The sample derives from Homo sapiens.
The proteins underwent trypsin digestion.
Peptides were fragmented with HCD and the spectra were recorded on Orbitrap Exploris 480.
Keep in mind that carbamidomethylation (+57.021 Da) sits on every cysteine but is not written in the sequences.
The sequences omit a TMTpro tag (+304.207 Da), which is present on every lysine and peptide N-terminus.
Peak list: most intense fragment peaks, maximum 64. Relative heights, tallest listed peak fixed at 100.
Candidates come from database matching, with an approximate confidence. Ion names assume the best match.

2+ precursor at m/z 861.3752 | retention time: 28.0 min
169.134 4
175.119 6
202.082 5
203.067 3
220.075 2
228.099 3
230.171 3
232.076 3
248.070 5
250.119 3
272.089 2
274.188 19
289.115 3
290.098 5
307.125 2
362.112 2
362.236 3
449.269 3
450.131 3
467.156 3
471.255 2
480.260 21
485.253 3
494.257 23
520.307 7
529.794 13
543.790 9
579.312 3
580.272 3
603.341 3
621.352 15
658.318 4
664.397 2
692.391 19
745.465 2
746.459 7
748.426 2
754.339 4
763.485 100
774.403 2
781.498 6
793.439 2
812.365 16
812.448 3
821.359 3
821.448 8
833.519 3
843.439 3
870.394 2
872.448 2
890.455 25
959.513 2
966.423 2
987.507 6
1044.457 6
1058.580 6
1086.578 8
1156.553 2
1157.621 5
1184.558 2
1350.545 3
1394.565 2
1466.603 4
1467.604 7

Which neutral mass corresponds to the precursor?
(m/z − 1.00728) × 2 = 1720.736 Da.

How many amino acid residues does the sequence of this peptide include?
Its length is 14 residues.

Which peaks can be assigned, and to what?
y3 +SNS (307.125), y4 +C (467.156), b1 +G (362.236), b2 +S (449.269), b3 +A (520.307), b4 +T (621.352), b5 +A (692.391), b9 (1184.558), y2-H2O (202.082), y2-NH3 (203.067), y3-H2O (289.115), y3-NH3 (290.098), y4-NH3 (450.131), b4-H2O (603.341), b7-H3PO4 (890.455), b8-H3PO4 (987.507), b9-H3PO4 (1086.578), b10-H3PO4 (1157.621), a5 (664.397), a9 (1156.553), int(CSN) (362.112)

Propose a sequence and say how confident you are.
GSATAES[Phospho]PVACSNS (almost certain)

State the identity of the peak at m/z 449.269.
m/z 449.269 is identified as b2, representing the first 2 residues (GS), charge 1+.

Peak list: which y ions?
y3 and y4.

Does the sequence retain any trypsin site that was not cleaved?
The peptide contains none.

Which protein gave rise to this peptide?
PABIR family member 2 (PABIR2, Q7Z309), residues 221 to 234.